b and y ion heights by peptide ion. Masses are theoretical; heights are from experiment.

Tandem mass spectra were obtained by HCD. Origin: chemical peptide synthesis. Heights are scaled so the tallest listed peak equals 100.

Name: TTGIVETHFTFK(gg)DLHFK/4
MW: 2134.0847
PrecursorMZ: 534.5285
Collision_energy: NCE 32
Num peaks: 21
147.113 32 y1+
203.103 33 b2+
294.181 23 y2+
431.240 15 y3+
512.265 7 y11+++
544.324 19 y4+
555.279 7 y12+++
588.302 22 y13+++
648.840 7 y9++
659.351 26 y5+
717.370 20 y10++
767.894 30 y11++
832.415 43 y12++
881.949 100 y13++
901.489 11 y6+
938.491 9 y14++
967.002 11 y15++
1017.526 11 y16++
1048.557 10 y7+
1149.605 25 y8+
1296.674 13 y9+

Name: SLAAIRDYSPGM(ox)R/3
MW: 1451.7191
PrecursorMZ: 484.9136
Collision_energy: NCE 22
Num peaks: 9
201.123 13 b2+
238.618 3 y4++
272.160 3 b3+
476.229 5 y4+
499.230 2 y8++
555.772 5 y9++
591.290 16 y10++
626.809 100 y11++
683.351 1 y12++

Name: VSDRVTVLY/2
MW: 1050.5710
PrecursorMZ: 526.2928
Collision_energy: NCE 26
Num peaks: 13
182.081 63 y1+
187.108 1 b2+
295.165 34 y2+
329.680 2 b6++
379.214 6 b7++
435.756 7 b8++
458.236 2 b4+
557.304 3 b5+
658.352 16 b6+
757.420 100 b7+
865.478 4 y7+
870.504 93 b8+
952.510 6 y8+

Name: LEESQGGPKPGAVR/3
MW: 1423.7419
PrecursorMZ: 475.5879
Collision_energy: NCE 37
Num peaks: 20
175.119 20 y1+
243.134 17 b2+
250.153 2 y5++
274.187 3 y2+
345.224 2 y3+
362.727 2 y7++
391.238 8 y8++
402.246 8 y4+
419.748 24 y9++
483.778 9 y10++
499.299 100 y5+
527.294 29 y11++
591.815 19 y12++
627.394 5 y6+
656.336 11 y13++
724.446 22 y7+
781.468 14 y8+
838.489 38 y9+
966.548 4 y10+
1053.580 4 y11+

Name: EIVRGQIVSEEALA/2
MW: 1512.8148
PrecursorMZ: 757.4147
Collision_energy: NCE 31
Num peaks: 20
203.139 32 y2+
243.134 6 b2+
274.176 3 y3+
342.202 3 b3+
398.737 7 b7++
448.272 23 b8++
491.788 14 b9++
498.303 5 b4+
556.309 18 b10++
620.830 37 b11++
656.349 9 b12++
683.383 16 b6+
796.468 41 b7+
895.536 100 b8+
982.568 25 b9+
1111.611 26 b10+
1172.627 2 y11+
1240.653 29 b11+
1271.695 2 y12+
1311.690 64 b12+

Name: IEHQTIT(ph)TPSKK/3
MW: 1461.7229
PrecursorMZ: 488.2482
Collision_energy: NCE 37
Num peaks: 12
147.113 36 y1+
230.150 21 y4++
243.134 19 b2+
275.208 38 y2+
362.240 25 y3+
380.193 49 b3+
459.293 100 y4+
508.251 42 b4+
609.299 97 b5+
722.383 12 b6+
741.354 16 y6+
955.486 8 y8+

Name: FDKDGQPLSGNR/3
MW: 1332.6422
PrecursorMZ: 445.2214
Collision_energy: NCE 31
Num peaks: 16
175.119 6 y1+
263.103 4 b2+
289.162 1 y2+
322.180 17 y6++
346.183 11 y3+
391.198 2 b3+
394.682 5 b7++
433.215 100 y4+
506.225 4 b4+
536.281 2 y10++
546.299 22 y5+
563.246 2 b5+
580.273 6 b11++
593.794 3 y11++
643.352 29 y6+
691.305 25 b6+

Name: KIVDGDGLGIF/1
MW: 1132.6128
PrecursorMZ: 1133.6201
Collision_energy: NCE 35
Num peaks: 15
166.086 8 y1+
242.186 18 b2+
279.170 4 y2+
341.255 48 b3+
456.282 97 b4+
506.297 4 y5+
513.303 20 b5+
628.330 100 b6+
678.346 5 y7+
685.352 30 b7+
793.373 5 y8+
798.436 75 b8+
855.457 71 b9+
892.441 4 y9+
968.541 69 b10+